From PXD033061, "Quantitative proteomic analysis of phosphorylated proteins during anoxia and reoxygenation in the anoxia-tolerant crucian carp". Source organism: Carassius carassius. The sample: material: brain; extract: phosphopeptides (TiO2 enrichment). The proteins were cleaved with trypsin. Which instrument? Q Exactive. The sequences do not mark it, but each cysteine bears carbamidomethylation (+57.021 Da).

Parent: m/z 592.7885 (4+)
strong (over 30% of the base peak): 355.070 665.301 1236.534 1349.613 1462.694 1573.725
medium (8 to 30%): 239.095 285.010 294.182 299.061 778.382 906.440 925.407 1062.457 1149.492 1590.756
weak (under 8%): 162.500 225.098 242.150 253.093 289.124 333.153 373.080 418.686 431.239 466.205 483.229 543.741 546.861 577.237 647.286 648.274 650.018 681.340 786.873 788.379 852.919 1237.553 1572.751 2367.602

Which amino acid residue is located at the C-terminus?
K (lysine).

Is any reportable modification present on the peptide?
Yes, it bears deamidation on N1.

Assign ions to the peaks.
y2 +FK = 294.182 | y3 +H = 431.239 | y5 +SY = 681.340 | y7 +DE = 925.407 | y8 +H = 1062.457 | y9 +S = 1149.492 | y10 +S = 1236.534 | y11 +L = 1349.613 | y12 +L = 1462.694 | y13 +Q = 1590.756 | b2 +N[+0.9840]H = 253.093 | b4 +VN = 466.205 | b6 +QA = 665.301 | b6^2+ = 333.153 | b7 +L = 778.382 | b8 +Q = 906.440 | y13-18 = 1572.751 | y13-17 = 1573.725 | y13-18^2+ = 786.873 | b5-17 = 577.237 | b5-17^2+ = 289.124 | b6-18 = 647.286 | b6-17 = 648.274 | a2 = 225.098 | int LQ = 242.150

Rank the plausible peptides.
N[+0.9840]HVNQALQLLSSHDESYHFK
Est. probability: 0.85
Other candidates: NHVN[+0.9840]QALQLLSSHDESYHFK, probability 0.10
The doubt is over which residue is modified.

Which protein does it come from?
Protein rogdi homolog (LOC113046752, A0A6P6JUE0, Carassius auratus), residues 129 to 148.

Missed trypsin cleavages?
None were missed.